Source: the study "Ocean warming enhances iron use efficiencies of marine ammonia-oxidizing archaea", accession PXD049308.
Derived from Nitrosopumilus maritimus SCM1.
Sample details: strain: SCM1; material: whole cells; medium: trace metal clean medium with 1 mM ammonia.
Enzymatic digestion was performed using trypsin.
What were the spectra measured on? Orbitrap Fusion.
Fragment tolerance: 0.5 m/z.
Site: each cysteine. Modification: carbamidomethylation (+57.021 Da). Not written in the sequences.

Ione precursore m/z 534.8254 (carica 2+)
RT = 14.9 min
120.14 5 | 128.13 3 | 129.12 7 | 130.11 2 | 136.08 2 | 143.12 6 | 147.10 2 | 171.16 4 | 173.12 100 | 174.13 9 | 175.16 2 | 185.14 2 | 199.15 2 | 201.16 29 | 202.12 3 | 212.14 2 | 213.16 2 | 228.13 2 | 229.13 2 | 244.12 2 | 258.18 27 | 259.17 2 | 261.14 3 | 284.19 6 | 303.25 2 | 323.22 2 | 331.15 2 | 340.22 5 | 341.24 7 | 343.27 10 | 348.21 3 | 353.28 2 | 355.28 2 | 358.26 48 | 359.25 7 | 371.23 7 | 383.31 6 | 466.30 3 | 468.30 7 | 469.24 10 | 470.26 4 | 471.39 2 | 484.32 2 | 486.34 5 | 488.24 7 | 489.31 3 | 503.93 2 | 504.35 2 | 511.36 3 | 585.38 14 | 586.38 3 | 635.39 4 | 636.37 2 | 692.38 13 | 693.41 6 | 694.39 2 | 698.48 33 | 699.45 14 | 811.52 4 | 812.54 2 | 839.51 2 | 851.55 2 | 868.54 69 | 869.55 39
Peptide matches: {"TVGIIVQPNK": 0.99}
PTMs: none | Molecular formula: C48H85N13O14 | Monoisotopic mass: 1067.6339 Da | Mass error: +2.2 ppm | Source protein: 2-isopropylmalate synthase (Nmar_1070, A9A4I8) | Residues: 267-276 | Species: Nitrosopumilus maritimus | Neutral mass: 1067.636 Da
Assigned peaks:
173.12 a2
868.54 y8
358.26 y3
869.55 y8 13C
698.48 y6
201.16 b2
258.18 b3
585.38 y5
699.45 y6 13C
343.27 a4
469.24 y4-17
359.25 y3 13C
341.24 y3-17
371.23 b4
129.12 y1-18
468.30 y4-18
486.34 y4
340.22 y3-18
811.52 y7
470.26 y4-17 13C
586.38 y5 13C
261.14 y2
466.30 b5-18
147.10 y1
353.28 b4-18
851.55 y8-17
484.32 b5
812.54 y7 13C